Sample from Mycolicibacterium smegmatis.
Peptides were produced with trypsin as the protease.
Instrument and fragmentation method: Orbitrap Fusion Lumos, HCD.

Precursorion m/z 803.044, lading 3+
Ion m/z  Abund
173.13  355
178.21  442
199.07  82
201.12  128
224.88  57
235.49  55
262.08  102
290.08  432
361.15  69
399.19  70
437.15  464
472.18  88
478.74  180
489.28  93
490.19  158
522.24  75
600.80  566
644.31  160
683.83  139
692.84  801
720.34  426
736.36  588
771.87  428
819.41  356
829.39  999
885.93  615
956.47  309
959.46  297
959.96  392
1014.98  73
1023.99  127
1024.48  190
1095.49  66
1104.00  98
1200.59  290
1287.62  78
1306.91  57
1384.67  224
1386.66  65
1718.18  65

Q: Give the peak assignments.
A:
489.28 y5
720.34 y7
819.41 y8
956.47 y9
478.74 y9²⁺
1200.59 y11
600.80 y11²⁺
1287.62 y12
644.31 y12²⁺
1384.67 y13
692.84 y13²⁺
736.36 y14²⁺
771.87 y15²⁺
829.39 y16²⁺
885.93 y17²⁺
959.46 y18²⁺
1023.99 y19²⁺
1104.00 y20²⁺
201.12 b2
361.15 b3
490.19 b4
683.83 y13-H2O²⁺
1014.98 y19-H2O²⁺
1095.49 y20-NH3²⁺
472.18 b4-H2O
173.13 a2
262.08 internal-C(cam)E-CO
290.08 internal-C(cam)E
437.15 internal-C(cam)EF
959.96 y18²⁺ 13C
1024.48 y19²⁺ 13C

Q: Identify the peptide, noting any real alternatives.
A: SLC(cam)EFIDASPSPFHVC(cam)ATAAAR
Match probability: 99%

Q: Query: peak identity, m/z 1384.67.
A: At m/z 1384.67: y13, corresponding to the last 13 residues (PSPFHVCATAAAR), charge 1+.

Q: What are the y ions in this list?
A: y5, y7, y8, y9, y11, y12, y13, y14, y15, y16, y17, y18, y19 and y20.